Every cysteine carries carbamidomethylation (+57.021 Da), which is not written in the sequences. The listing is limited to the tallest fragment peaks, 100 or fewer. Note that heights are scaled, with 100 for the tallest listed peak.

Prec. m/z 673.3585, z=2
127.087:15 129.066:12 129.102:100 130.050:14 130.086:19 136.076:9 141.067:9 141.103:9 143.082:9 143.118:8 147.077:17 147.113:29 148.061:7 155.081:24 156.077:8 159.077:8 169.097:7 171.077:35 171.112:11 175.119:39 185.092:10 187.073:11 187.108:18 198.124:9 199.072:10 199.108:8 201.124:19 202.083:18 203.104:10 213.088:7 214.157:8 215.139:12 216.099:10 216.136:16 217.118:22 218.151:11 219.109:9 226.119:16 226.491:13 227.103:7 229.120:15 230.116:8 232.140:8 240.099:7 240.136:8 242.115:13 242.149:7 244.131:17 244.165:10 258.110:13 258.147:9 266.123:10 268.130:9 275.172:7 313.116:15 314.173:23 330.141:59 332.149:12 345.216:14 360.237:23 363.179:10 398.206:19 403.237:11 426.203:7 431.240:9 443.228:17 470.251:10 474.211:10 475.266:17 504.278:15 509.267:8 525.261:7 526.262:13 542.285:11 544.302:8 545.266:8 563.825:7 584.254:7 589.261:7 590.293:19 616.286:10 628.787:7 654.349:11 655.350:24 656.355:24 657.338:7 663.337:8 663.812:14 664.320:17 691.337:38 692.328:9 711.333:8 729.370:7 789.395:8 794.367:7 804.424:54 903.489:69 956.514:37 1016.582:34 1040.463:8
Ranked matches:
* SNQIVITN(+0.98)DKGR (very high, 99%)
Modified residues: deamidation on N8 | Elemental formula: C55H96N18O21 | Theoretical neutral mass: 1344.6997 Da | Bond coverage: 10 of 11 | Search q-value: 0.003 | Neutral mass: 1344.702 Da
Peak assignments:
175.119,y1
232.140,y2
360.237,y3
475.266,y4
590.293,y5
691.337,y6
804.424,y7
903.489,y8
1016.582,y9
202.083,b2
330.141,b3
443.228,b4
542.285,b5
563.825,y10-H2O 2+
313.116,b3-NH3
426.203,b4-NH3
525.261,b5-NH3

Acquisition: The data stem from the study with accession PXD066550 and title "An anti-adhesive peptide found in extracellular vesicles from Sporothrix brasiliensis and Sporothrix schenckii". Species: Sporothrix sp. The protein sample was treated with trypsin for digestion. The instrument in this experiment was Orbitrap Exploris 480; ions were fragmented by HCD.